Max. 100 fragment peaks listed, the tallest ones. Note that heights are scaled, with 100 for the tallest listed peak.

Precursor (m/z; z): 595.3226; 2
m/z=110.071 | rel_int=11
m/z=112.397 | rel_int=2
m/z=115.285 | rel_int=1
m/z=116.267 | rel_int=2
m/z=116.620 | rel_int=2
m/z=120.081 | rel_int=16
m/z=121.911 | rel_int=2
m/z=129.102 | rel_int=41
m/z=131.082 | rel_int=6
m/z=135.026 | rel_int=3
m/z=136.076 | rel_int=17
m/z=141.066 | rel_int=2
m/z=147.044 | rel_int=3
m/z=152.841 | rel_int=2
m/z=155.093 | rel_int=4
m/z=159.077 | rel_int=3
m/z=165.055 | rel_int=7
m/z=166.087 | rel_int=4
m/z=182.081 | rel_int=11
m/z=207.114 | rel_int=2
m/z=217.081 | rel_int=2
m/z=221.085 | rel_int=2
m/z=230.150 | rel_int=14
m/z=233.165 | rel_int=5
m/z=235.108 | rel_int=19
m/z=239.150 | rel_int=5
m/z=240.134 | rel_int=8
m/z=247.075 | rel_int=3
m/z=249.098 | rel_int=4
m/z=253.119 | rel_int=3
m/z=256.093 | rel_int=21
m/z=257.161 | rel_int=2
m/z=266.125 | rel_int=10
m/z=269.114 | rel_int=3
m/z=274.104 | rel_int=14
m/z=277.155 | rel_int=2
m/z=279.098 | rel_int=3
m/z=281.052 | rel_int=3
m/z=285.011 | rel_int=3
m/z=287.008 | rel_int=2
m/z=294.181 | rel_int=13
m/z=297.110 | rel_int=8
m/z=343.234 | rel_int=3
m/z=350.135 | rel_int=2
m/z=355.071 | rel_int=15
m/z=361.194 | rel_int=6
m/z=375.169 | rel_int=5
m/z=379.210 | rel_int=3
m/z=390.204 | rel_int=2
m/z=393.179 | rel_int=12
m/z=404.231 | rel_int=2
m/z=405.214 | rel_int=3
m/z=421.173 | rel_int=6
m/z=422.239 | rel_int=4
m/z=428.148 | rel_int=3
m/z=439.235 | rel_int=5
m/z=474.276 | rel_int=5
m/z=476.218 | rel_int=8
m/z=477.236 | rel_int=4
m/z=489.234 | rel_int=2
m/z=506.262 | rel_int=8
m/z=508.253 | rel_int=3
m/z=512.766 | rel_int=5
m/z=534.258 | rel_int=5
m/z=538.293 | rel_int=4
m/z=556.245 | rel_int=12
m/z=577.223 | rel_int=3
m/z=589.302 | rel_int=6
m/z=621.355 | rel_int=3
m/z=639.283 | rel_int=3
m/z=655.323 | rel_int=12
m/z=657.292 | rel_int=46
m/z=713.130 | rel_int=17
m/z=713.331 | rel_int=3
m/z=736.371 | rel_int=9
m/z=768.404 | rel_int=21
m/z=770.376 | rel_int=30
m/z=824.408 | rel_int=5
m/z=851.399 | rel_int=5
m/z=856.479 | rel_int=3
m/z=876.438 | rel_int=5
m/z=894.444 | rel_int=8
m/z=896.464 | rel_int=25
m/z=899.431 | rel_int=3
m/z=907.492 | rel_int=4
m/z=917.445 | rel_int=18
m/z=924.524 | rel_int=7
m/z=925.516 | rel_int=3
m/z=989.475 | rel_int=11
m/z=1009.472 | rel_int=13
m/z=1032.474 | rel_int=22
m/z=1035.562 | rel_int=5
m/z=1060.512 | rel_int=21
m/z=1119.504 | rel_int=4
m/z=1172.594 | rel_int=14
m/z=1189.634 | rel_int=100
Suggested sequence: HQLEFIQKF
Confidence: 99%
Precursor error: +1.3 ppm
Intensity explained: 30%
Backbone bonds with an ion: 7 of 8
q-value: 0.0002
Taxon: Homo sapiens
Fragment matches:
immonium H	110.071
immonium F	120.081
y1	166.087
b2-NH3	249.098
b2	266.125
y2-NH3	277.155
y2	294.181
b3-H2O	361.194
b3	379.210
y3-H2O	404.231
y3-NH3	405.214
y3	422.239
b4	508.253
b5	655.323
b6	768.404
b7	896.464
y7-NH3	907.492
y7	924.524
y8-NH3	1035.562
prec	1189.634
Another precursor seems to contribute: ASDFITKMDY/2 at m/z 595.77, with b2 159.077, y1 182.081, b3 274.104, y2 297.110, b4 421.173, y3 428.148, b5 534.258, y4 556.245, y5 657.292, y6 770.376, b8 894.444, y7 917.445, b9 1009.472, y8 1032.474, y9 1119.504

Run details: Origin (species): Homo sapiens. Sample conditions: material: primary tumor tissue (colon); clinical group: colorectal adenocarcinoma; extract: HLA class I peptides (W6/32 immunoprecipitation). Digestion protocol: none (no protease). The experiment used Orbitrap Ascend as its mass spectrometer.